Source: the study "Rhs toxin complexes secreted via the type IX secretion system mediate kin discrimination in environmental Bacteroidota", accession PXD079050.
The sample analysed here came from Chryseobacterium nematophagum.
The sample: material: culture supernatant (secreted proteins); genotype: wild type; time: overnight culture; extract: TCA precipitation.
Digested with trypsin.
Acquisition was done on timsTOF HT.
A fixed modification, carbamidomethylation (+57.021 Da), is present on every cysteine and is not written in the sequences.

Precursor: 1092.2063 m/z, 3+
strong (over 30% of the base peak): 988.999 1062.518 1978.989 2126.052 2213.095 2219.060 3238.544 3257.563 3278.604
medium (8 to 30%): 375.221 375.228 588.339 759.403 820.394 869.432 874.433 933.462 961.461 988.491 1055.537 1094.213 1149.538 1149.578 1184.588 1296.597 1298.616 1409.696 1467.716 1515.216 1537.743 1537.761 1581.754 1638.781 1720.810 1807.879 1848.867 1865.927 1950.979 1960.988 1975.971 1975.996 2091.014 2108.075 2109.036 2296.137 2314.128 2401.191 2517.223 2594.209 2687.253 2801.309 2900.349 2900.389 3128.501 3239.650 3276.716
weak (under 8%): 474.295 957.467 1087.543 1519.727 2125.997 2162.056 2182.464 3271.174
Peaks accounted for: {"y(3)": 375.221, "y(4)": 474.295, "y(5)": 588.339, "y(7)": 759.403, "y(8)": 874.433, "y(9)": 961.461, "y(10)": 1062.518, "y(11)": 1149.538, "y(12)": 1296.597, "y(13)": 1409.696, "y(14)": 1537.743, "y(17)": 1807.879, "y(19)": 1975.971, "y(19)(2+)": 988.491, "y(20)": 2091.014, "y(21)": 2162.056, "y(22)": 2219.060, "b(8)": 957.467, "b(11)": 1184.588, "b(14)": 1467.716, "b(15)": 1581.754, "b(16)": 1638.781, "b(17)(2+)": 869.432, "b(18)": 1865.927, "b(18)(2+)": 933.462, "b(19)": 1978.989, "b(20)": 2126.052, "b(21)": 2213.095, "b(22)": 2314.128, "b(23)": 2401.191, "b(26)": 2687.253, "b(27)": 2801.309, "b(28)": 2900.389, "b(29)(2+)": 1515.216, "b(30)": 3128.501, "y(14)-18": 1519.727, "b(17)-17": 1720.810, "b(18)-17": 1848.867, "b(19)-18": 1960.988, "b(20)-18": 2108.075, "b(20)-17": 2109.036, "b(22)-18": 2296.137}
Sequence: KYTISSYNVGADPANGVQIFSTSDGNNVEVK [99%]
PTMs: none | Elemental formula: C142H220N38O51 | Monoisotopic mass: 3273.5790 Da | Precursor mass error: +5.5 ppm | Cleavages seen: 21 of 30 | From protein: GEVED domain-containing protein (D1632_15945, A0A3M7LAN5) | Protein's organism: Chryseobacterium nematophagum | Precursor neutral mass: 3273.597 Da